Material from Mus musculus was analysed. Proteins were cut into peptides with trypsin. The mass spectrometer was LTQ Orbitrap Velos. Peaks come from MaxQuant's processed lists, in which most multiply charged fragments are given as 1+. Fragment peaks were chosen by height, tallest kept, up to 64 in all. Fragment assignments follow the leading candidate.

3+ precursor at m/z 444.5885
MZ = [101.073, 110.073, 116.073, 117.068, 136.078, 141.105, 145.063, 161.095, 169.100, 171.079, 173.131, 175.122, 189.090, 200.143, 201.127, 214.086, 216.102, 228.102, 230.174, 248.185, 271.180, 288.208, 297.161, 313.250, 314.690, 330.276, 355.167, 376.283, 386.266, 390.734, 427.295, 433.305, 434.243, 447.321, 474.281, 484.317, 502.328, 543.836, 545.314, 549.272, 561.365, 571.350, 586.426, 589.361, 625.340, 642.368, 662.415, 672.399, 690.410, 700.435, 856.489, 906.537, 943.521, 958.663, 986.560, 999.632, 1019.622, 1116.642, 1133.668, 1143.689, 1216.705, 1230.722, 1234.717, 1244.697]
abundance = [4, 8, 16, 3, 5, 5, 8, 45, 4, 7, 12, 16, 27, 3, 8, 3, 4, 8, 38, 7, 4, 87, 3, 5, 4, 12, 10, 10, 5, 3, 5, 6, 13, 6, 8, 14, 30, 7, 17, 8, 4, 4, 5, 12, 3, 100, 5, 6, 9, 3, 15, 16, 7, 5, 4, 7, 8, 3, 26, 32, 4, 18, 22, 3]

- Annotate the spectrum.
  117.068 int(SG-CO), 141.105 int(PA-CO), 145.063 int(SG), 161.095 a2, 169.100 int(PA), 171.079 b2-H2O, 175.122 y1, 189.090 b2, 228.102 b3-H2O, 230.174 cleaved tag, 271.180 y2-NH3, 288.208 y2, 355.167 int(PAAD), 484.317 int(GSK[+229.1629]-H2O), 502.328 int(GSK[+229.1629]), 543.836 y8^2+, 545.314 y5, 589.361 int(SGSK[+229.1629]), 625.340 y6-NH3, 642.368 y6, 662.415 a5, 672.399 b5-H2O, 690.410 b5, 999.632 y7, 1143.689 y9, 1230.722 y10

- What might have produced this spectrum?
  * TSGSK[+229.1629]PAADIR 0.99

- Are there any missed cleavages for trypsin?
  No.

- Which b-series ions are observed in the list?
  b2 and b5.

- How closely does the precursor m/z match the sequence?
  Calculated m/z: 444.5875; error: +2.2 ppm.